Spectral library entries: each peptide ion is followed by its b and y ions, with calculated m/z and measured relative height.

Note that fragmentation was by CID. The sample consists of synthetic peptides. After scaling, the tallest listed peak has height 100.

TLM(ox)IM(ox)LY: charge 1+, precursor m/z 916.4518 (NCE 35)
<pre>
• 362.174 6 b3+
• 442.201 6 y3+
• 475.258 8 b4+
• 555.285 11 y4+
• 622.294 36 b5+
• 702.320 17 y5+
• 735.378 100 b6+
</pre>

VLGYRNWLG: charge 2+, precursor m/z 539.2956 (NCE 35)
<pre>
• 189.123 4 y2+
• 213.160 11 b2+
• 270.181 2 b3+
• 433.245 5 b4+
• 445.238 16 b7++
• 489.246 6 y4+
• 489.761 7 y8++
• 501.780 100 b8++
• 589.346 3 b5+
• 645.347 4 y5+
• 703.389 2 b6+
• 808.410 2 y6+
• 865.432 41 y7+
• 889.468 17 b7+
</pre>

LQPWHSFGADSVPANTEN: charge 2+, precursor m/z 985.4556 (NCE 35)
<pre>
• 477.194 3 y4+
• 645.284 79 y6+
• 662.341 1 b5+
• 744.352 3 y7+
• 749.373 2 b6+
• 804.384 2 b15++
• 831.384 4 y8+
• 854.908 5 b16++
• 864.884 40 y16++
• 896.441 5 b7+
• 919.429 18 b17++
• 928.914 3 y17++
• 946.411 4 y9+
• 953.463 5 b8+
• 1024.500 5 b9+
• 1074.470 3 y11+
• 1139.527 7 b10+
• 1226.559 3 b11+
• 1308.570 16 y13+
• 1325.627 100 b12+
• 1493.717 4 b14+
• 1607.760 2 b15+
• 1728.761 4 y16+
</pre>

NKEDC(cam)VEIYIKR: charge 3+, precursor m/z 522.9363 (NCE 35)
<pre>
• 175.119 9 y1+
• 208.653 2 y3++
• 243.145 3 b2+
• 244.111 2 b4++
• 290.184 20 y4++
• 303.214 12 y2+
• 324.126 3 b5++
• 346.726 77 y5++
• 372.188 9 b3+
• 373.661 3 b6++
• 411.248 11 y6++
• 416.298 50 y3+
• 438.182 6 b7++
• 460.782 5 y7++
• 487.215 8 b4+
• 494.724 9 b8++
• 540.797 19 y8++
• 576.255 3 b9++
• 579.361 100 y4+
• 598.311 95 y9++
• 632.798 3 b10++
• 647.245 31 b5+
• 662.832 23 y10++
• 692.445 45 y5+
• 726.879 47 y11++
• 746.314 17 b6+
• 821.488 20 y6+
• 875.356 33 b7+
• 920.556 2 y7+
• 988.440 8 b8+
</pre>